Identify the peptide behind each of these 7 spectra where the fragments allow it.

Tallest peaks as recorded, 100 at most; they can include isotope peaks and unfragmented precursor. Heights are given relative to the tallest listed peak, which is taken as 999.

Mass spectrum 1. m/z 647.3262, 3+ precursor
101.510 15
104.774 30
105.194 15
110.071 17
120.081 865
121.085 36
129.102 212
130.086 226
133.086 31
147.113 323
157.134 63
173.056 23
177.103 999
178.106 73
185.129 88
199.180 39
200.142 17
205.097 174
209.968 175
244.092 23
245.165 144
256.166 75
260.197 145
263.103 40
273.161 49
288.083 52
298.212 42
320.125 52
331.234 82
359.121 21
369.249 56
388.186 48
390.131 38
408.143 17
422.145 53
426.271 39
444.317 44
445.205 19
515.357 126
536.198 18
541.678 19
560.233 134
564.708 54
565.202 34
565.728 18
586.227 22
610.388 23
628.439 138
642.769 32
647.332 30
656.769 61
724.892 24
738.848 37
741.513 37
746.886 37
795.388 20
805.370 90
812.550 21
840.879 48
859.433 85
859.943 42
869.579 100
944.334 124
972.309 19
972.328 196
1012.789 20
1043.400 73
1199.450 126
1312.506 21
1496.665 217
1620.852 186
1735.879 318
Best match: GFDGDALEEVGAIIALALK plus a calcium ion in place of two protons (+37.947 Da), site not determined 90%
Fragment assignments: F immonium (120.081) | F immonium+i (121.085) | y1-H2O (129.102) | y1-NH3 (130.086) | y1 (147.113) | internal AL-CO (157.134) | internal DG (173.056) | a2 (177.103) | a2+i (178.106) | internal AL (185.129) | b2 (205.097) | internal GDA (244.092) | internal ALA (256.166) | y2 (260.197) | internal FD (263.103) | internal DGD (288.083) | internal AII (298.212) | b3 (320.125) | y3 (331.234) | internal DGDA (359.121) | internal AIIA (369.249) | y4 (444.317) | y5 (515.357) | y6 (628.439) | precursor^3 (647.332) | y7 (741.513) | y8 (812.550) | y17-H2O^2 (859.433) | y9 (869.579) | a9 (944.334) | b9 (972.328) | b12 (1199.450) | b15 (1496.665) | y16 (1620.852) | y17 (1735.879)

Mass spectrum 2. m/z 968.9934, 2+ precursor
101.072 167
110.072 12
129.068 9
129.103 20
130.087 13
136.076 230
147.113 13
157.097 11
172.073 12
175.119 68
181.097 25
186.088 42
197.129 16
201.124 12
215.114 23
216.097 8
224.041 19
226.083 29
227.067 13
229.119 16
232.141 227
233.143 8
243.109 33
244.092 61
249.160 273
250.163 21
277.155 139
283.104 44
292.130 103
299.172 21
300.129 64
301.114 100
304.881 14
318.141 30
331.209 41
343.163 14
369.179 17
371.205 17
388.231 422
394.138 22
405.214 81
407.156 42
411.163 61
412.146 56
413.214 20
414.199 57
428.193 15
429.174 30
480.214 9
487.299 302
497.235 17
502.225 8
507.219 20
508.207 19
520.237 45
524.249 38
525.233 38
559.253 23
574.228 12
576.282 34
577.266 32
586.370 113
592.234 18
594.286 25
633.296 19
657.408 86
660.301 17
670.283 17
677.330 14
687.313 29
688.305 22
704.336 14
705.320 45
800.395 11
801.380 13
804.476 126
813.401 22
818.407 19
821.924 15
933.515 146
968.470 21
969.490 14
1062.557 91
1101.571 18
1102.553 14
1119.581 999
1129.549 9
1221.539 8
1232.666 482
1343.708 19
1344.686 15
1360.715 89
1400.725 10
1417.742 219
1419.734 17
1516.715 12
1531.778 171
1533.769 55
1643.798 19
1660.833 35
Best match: LYQN(deam)GQIGEEFAVVGVGR 95%
Formula: C86H133N23O28
Fragment assignments: Q immonium (101.072) | internal VG-CO (129.103) | Y immonium (136.076) | internal VG (157.097) | y1 (175.119) | internal GQ (186.088) | y2-NH3 (215.114) | internal QN(deam)-CO (216.097) | y2 (232.141) | y2+i (233.143) | internal QN(deam) (244.092) | a2 (249.160) | a2+i (250.163) | b2 (277.155) | internal YQ (292.130) | internal GQI (299.172) | internal QN(deam)G (301.114) | y3 (331.209) | y4-NH3 (371.205) | y4 (388.231) | b3 (405.214) | internal YQN(deam) (407.156) | internal N(deam)GQI (414.199) | internal QN(deam)GQ (429.174) | y5 (487.299) | b4-H2O (502.225) | b4 (520.237) | b5-H2O (559.253) | b5 (577.266) | y6 (586.370) | y7 (657.408) | a6 (677.330) | b6-H2O (687.313) | b6 (705.320) | b7-H2O (800.395) | b7-NH3 (801.380) | y8 (804.476) | b7 (818.407) | y9 (933.515) | y10 (1062.557) | y11-H2O (1101.571) | y11-NH3 (1102.553) | y11 (1119.581) | y12 (1232.666) | y13-NH3 (1343.708) | y13 (1360.715) | y14-NH3 (1400.725) | y14 (1417.742) | y16-NH3 (1643.798) | y16 (1660.833)

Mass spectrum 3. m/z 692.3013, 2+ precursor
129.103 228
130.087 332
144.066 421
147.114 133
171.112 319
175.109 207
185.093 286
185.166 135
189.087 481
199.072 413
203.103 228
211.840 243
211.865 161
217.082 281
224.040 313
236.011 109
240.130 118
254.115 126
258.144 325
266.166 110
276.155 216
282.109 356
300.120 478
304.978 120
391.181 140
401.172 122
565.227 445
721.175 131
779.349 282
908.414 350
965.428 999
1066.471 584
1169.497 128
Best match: none found

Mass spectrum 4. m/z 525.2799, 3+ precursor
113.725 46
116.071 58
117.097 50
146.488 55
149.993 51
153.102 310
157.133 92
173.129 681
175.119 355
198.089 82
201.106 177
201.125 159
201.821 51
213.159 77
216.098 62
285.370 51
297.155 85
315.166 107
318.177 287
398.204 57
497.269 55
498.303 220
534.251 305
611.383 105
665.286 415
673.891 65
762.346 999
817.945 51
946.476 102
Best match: SLNTVLALPMSEE(me)R 85%
Formula: C67H116N18O23S
Fragment assignments: a2 (173.129) | y1 (175.119) | internal NT-H2O (198.089) | b2 (201.125) | internal VL (213.159) | internal NT (216.098) | b3-H2O (297.155) | b3 (315.166) | y2 (318.177) | b4-H2O (398.204) | b5-H2O (497.269) | y4 (534.251) | y5 (665.286) | y6 (762.346) | y8 (946.476)

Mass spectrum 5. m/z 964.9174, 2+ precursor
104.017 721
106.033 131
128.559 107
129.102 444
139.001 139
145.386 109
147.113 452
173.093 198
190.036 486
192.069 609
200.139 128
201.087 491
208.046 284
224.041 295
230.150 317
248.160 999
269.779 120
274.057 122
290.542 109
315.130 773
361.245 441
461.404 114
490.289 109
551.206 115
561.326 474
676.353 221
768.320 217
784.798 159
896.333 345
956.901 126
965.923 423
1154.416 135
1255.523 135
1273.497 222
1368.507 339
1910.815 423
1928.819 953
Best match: AENLEVSDEEVDAELTK + a calcium ion in place of two protons (+37.947 Da) (site open) 90%
Fragment assignments: y1-H2O (129.102) | y1 (147.113) | a2 (173.093) | b2 (201.087) | y2-H2O (230.150) | y2 (248.160) | b3 (315.130) | y3 (361.245) | y4 (490.289) | y5 (561.326) | y6 (676.353) | b8 (896.333) | b10 (1154.416) | b12 (1368.507) | precursor (1928.819)

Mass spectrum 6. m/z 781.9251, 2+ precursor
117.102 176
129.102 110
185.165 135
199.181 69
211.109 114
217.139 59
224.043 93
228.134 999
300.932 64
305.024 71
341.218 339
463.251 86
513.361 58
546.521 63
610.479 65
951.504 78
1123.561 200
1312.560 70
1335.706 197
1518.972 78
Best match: no reliable match

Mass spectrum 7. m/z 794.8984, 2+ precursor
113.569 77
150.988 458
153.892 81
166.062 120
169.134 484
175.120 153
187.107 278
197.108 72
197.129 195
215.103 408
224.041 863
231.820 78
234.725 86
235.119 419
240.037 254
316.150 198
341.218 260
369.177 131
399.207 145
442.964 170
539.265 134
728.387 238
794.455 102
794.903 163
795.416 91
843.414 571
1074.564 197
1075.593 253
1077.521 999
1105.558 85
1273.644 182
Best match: DVTPVPHN[+0.9840]GC[+71.0371]RPPK 90%
Fragment assignments: internal PV-CO (169.134) | a2 (187.107) | internal PV (197.129) | b2 (215.103) | internal PH (235.119) | b3 (316.150) | y3 (341.218) | y9^2 (539.265) | y6 (728.387) | precursor^2 (794.903) | y7 (843.414) | y9 (1077.521) | y11 (1273.644)

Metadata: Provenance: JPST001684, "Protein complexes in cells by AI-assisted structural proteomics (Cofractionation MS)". Sampled organism(s): Bacillus subtilis subsp. subtilis str. 168. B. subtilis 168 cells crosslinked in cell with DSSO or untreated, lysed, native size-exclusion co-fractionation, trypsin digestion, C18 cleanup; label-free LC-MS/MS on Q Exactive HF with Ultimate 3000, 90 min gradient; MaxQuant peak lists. Cleavage enzyme: trypsin.